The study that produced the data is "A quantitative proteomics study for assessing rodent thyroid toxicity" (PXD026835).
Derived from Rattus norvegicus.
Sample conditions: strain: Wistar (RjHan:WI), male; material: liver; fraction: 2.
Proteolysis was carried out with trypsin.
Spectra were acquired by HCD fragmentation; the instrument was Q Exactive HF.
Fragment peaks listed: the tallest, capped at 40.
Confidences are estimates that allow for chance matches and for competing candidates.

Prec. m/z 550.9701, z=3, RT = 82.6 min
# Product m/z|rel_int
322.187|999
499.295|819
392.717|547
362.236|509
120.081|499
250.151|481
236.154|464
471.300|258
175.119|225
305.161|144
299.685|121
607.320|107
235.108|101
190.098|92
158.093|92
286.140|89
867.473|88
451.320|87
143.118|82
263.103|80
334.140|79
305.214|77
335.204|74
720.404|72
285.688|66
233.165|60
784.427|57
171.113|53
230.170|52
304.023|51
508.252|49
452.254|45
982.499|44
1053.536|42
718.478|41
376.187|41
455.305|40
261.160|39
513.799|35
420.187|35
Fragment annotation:
| m/z | ion |
|---|---|
| 120.081 | F immonium |
| 143.118 | int. VA-CO |
| 158.093 | y_1-NH3 |
| 171.113 | int. VA |
| 175.119 | y_1 |
| 233.165 | int. FL-CO |
| 235.108 | int. DF-CO |
| 250.151 | b_2++ |
| 261.160 | int. FL |
| 263.103 | int. DF |
| 286.140 | int. VAD |
| 299.685 | b_3++ |
| 305.161 | y_2-NH3 |
| 305.214 | cleaved tag |
| 322.187 | y_2 |
| 334.140 | int. ADF |
| 335.204 | b_4++ |
| 362.236 | b_1 |
| 376.187 | int. DFL |
| 392.717 | b_5++ |
| 420.187 | y_3-NH3 |
| 471.300 | a_2 |
| 499.295 | b_2 |
| 508.252 | y_4 |
| 607.320 | y_5 |
| 720.404 | y_6 |
| 784.427 | b_5 |
| 867.473 | y_7 |
| 982.499 | y_8 |
| 1053.536 | y_9 |
Top hit: (tmtpro)-GHVADFLVADFR [0.99]
Mods: a TMTpro tag on the N-terminus
Chemical formula: C70[13C]7H116N18[15N]2O20
Calculated monoisotopic mass: 1649.8850 Da
Mass error: +2.1 ppm
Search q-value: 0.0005
From protein: Ketohexokinase (Khk, Q02974)
Residues: 66-77
Taxon: Rattus norvegicus
Observed mass: 1649.888 Da
Residues the ladder does not order: A9-D10